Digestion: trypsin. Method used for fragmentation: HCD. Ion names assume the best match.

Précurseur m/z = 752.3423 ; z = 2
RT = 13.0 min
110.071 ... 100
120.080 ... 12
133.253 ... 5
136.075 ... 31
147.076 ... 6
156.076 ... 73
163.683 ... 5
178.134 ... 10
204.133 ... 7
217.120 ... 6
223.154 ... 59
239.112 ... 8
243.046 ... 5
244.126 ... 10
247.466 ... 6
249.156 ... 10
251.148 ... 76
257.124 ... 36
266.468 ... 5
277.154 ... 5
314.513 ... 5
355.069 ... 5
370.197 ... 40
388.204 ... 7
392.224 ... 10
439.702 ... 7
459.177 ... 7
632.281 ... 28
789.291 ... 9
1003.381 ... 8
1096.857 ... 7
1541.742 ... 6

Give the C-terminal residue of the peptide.
Histidine [H].

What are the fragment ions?
  156.076 y1+
  257.124 y2+
  459.177 y4+
  789.291 y8+
  1003.381 y10+
  251.148 b2+
  388.204 b3+
  239.112 y2-H2O+
  370.197 b3-H2O+
  223.154 a2+
  110.071 Imm-H

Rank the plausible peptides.
HLHIVDSDGASDTH (very strong, 99%)

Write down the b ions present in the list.
b2 and b3.